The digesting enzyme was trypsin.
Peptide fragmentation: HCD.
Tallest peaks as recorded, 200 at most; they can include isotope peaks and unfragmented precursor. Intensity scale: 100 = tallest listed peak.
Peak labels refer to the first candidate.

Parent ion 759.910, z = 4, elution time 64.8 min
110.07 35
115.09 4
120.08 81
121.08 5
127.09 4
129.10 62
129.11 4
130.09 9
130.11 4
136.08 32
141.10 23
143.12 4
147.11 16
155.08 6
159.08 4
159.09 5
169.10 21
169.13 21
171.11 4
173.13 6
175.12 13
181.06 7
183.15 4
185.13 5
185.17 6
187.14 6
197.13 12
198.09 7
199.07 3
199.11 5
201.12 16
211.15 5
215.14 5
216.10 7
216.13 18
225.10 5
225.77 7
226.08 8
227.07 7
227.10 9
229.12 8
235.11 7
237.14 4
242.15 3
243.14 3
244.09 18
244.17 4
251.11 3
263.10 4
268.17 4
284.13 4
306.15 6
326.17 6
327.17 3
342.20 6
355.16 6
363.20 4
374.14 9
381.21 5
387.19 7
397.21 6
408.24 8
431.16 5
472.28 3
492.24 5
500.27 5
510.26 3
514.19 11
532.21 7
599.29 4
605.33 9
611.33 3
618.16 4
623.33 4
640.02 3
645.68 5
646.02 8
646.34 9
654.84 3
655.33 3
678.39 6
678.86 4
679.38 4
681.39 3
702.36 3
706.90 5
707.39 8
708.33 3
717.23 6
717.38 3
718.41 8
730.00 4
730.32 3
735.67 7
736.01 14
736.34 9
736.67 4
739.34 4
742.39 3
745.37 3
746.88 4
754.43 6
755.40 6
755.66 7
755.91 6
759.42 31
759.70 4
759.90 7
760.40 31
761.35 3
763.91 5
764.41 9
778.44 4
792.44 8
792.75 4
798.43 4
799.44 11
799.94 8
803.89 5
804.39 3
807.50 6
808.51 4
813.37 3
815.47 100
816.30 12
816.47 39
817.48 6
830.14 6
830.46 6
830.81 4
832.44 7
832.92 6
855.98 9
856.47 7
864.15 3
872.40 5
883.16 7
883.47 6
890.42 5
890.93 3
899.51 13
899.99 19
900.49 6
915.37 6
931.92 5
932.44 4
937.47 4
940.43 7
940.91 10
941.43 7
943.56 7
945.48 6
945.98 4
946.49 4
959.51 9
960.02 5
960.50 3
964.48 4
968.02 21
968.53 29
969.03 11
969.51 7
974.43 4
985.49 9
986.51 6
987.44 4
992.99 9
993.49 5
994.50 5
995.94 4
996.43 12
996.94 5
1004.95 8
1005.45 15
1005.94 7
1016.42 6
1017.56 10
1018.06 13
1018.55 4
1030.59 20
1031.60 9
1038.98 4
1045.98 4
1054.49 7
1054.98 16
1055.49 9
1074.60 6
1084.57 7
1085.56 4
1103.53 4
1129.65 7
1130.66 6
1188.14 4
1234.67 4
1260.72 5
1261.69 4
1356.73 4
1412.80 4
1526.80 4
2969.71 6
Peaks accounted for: 175.12 (y1 +R) | 363.20 (y3 +TS) | 492.24 (y4 +E) | 605.33 (y5 +L) | 718.41 (y6 +L) | 815.47 (y7 +P) | 408.24 (y7++) | 943.56 (y8 +K) | 472.28 (y8++) | 1030.59 (y9 +S) | 1129.65 (y10 +V) | 678.39 (y12++ +PE) | 1412.80 (y13 +G) | 706.90 (y13++) | 1526.80 (y14 +N) | 763.91 (y14++) | 799.44 (y15++ +A) | 855.98 (y16++ +L) | 968.02 (y18++ +HS) | 645.68 (y18+++) | 1017.56 (y19++ +V) | 1188.14 (y22++ +DIL) | 792.44 (y22+++) | 830.14 (y23+++ +I) | 244.09 (b2 +QD) | 890.42 (b8) | 798.43 (y7-NH3) | 959.51 (y18-NH3++) | 226.08 (b2-H2O) | 227.07 (b2-NH3) | 374.14 (b3-NH3) | 431.16 (b4-NH3) | 532.21 (b5-NH3) | 872.40 (b8-H2O) | 985.49 (b9-H2O) | 1084.57 (b10-H2O) | 611.33 (b11-H2O++) | 654.84 (b12-H2O++) | 655.33 (b12-NH3++) | 832.44 (b16-H2O++) | 832.92 (b16-NH3++) | 945.48 (b18-H2O++) | 216.10 (a2) | 755.40 (prec-H2O++++) | 755.66 (prec-NH3++++) | 127.09 (int(GP-CO)) | 155.08 (int(GP)) | 159.08 (int(GT)) | 173.13 (int(SL-CO)) | 183.15 (int(PL-CO)) | 185.13 (int(LA)) | 187.14 (int(TI-CO)) | 197.13 (int(TI-H2O)) | 199.11 (int(PE-CO)) | 201.12 (int(SL)) | 211.15 (int(PL)) | 215.14 (int(TI)) | 216.13 (int(SK)) | 225.10 (int(HS)) | 227.10 (int(PE)) | 229.12 (int(ID)) | 235.11 (int(DF-CO)) | 237.14 (int(VH)) | 243.14 (int(LE)) | 263.10 (int(DF)) | 284.13 (int(GPE)) | 306.15 (int(FGT)) | 326.17 (int(PEV)) | 342.20 (int(IDI)) | 387.19 (int(GTID)) | 110.07 (imm H) | 120.08 (imm F) | 129.11 (imm R) | 121.08 (imm F isotope) | 646.02 (y18+++ isotope) | 755.91 (prec-NH3++++ isotope) | 764.41 (y14++ isotope) | 816.47 (y7 isotope) | 817.48 (y7 2nd isotope) | 945.98 (b18-H2O++ isotope) | 960.02 (y18-NH3++ isotope) | 968.53 (y18++ isotope) | 969.03 (y18++ 2nd isotope) | 1018.06 (y19++ isotope) | 1031.60 (y9 isotope) | 1085.56 (b10-H2O isotope) | 1130.66 (y10 isotope)
Sequences that fit:
* QDFGTIDILVHSLANGPEVSKPLLETSR, probability 90%
Modified residues: none
Chemical formula: C134H218N36O44
Calculated mass: 3035.5928 Da
Matched intensity: 51%
Cleavages seen: 20 of 27
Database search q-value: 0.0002
Precursor neutral mass: 3035.611 Da
Residues the ladder does not order: Q1-D2, F3-T5, D7-I8, H11-S12, P17-E18, T26-S27